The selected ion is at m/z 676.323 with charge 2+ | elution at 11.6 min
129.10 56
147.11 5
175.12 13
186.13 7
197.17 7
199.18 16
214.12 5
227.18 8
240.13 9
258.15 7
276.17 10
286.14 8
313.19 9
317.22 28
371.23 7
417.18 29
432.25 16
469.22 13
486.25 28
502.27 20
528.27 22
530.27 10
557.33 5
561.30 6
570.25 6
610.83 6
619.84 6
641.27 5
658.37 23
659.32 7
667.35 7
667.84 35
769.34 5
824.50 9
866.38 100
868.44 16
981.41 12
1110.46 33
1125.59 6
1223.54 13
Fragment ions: [(866.38, "y_8"), (1110.46, "y_10"), (486.25, "b_4"), (469.22, "y_3"), (175.12, "y_1"), (1223.54, "y_11"), (981.41, "y_9"), (371.23, "b_3"), (769.34, "y_7"), (641.27, "y_5")]
Sequence: KIEDPGAGDYMR - 99%
Elemental formula: C57H90N16O20S
Calculated mass: 1350.6238 Da
Matched intensity: 36%
Cleavages seen: 8 of 11
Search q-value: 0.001
Neutral mass: 1350.631 Da

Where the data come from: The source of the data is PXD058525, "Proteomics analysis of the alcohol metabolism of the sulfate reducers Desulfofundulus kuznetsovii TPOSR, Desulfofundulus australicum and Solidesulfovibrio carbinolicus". Digestion was done with trypsin. MS2 spectra: HCD, acquired on Orbitrap Exploris 480.